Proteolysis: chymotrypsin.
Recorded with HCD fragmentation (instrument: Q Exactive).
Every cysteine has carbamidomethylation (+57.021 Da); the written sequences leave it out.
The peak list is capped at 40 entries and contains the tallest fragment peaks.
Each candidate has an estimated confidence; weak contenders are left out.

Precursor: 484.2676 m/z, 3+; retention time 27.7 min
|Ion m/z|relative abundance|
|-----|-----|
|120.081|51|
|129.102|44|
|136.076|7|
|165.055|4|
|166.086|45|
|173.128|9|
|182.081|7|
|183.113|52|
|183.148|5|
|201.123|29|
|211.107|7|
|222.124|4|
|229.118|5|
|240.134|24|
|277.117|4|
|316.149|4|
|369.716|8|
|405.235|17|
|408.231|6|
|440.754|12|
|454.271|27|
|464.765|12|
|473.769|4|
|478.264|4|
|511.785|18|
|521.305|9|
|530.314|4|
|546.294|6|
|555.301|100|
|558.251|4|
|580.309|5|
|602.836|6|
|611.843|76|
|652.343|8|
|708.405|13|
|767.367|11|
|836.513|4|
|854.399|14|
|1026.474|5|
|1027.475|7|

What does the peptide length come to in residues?
Number of residues: 12.

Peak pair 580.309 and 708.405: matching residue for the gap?
With a residue mass of 128.095, lysine (K) matches the gap of 128.096.

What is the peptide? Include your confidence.
1. EVLSDAKKRELY, 99%

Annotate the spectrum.
136.076 → imm Y
182.081 → y1
201.123 → a2
211.107 → b2-H2O
229.118 → b2
316.149 → int LSD
408.231 → y10+++
454.271 → y7++
478.264 → precursor-H2O+++
511.785 → y8++
546.294 → y9-H2O++
555.301 → y9++
580.309 → y4
602.836 → y10-H2O++
611.843 → y10++
708.405 → y5